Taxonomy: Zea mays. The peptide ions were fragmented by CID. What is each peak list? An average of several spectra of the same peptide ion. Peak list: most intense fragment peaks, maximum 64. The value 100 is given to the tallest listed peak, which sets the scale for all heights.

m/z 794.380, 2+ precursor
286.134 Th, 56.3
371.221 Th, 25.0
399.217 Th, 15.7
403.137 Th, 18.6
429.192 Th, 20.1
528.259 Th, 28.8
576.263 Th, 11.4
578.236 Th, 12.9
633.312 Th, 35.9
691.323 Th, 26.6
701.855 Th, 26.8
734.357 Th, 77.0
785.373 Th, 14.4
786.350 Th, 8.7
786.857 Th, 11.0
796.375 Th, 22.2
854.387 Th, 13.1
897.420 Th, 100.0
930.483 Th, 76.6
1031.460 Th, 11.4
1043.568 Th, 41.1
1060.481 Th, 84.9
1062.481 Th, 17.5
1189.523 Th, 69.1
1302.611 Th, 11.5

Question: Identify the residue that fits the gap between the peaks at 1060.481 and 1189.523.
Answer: A gap of 129.042 fits glutamate (E), residue mass 129.043.

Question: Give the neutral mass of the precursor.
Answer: A neutral mass of 1586.745 Da follows from (m/z − 1.00728) × 2.

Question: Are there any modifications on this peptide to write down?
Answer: No modification to report.

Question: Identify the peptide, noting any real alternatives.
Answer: VDAIEYYTSEIER
Estimated confidence: 0.99
Other possibilities: none close

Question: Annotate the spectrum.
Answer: 897.420 = y_7, 1060.481 = y_8, 734.357 = y_6, 1189.523 = y_9, 286.134 = b_3, 633.312 = y_5, 528.259 = b_5, 691.323 = b_6, 371.221 = a_4, 429.192 = internal-DAIE, 399.217 = b_4, 785.373 = precursor-H2O(2+), 854.387 = b_7, 1302.611 = y_10

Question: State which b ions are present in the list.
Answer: b3, b4, b5, b6 and b7.

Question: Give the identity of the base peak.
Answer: The annotation at m/z 897.420 is y_7, which stands for the last 7 residues (YTSEIER), charge 1+.

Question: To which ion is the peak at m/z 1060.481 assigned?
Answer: At m/z 1060.481 the ion is y_8, which denotes the last 8 residues (YYTSEIER), charge 1+.

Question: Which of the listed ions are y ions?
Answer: y5, y6, y7, y8, y9 and y10.